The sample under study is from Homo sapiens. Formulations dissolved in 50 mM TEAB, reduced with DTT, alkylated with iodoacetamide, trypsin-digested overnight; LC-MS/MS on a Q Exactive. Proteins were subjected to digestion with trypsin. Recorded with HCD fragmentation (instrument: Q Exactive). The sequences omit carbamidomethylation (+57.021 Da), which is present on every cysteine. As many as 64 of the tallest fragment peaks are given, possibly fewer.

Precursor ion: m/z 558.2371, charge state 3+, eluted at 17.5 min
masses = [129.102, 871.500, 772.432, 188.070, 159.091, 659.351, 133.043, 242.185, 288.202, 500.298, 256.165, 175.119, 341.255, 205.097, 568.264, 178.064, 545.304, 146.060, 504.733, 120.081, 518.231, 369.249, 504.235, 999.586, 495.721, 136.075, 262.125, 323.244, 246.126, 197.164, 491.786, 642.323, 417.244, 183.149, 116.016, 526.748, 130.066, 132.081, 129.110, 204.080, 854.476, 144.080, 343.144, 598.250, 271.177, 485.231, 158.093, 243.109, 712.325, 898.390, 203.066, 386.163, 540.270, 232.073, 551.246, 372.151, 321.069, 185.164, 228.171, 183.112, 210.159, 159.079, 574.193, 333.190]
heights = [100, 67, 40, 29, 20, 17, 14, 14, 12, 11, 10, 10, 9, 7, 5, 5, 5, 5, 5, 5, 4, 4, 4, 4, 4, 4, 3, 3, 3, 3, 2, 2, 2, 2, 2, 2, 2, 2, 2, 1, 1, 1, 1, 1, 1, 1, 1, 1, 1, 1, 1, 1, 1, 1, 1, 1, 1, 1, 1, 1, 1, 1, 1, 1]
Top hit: KACAHWSGHCCLW, fairly high, 90%
PTMs: only the fixed ones
Monoisotopic mass: 1671.6857 Da
Matched intensity: 12%
Backbone bonds with an ion: 5 of 12
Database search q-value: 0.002
Source protein: Uromodulin (UMOD, P07911)
Species: Homo sapiens
Order not fixed by the main ion series: K1-H5, W6-G8, C11-L12
Fragment assignments:
y1: 205.097
b5: 568.264
b8: 898.390
b9(2+): 518.231
b10(2+): 598.250
b2-NH3: 183.112
b3-NH3: 343.144
a5: 540.270
imm. C(cam): 133.043
imm. W: 159.091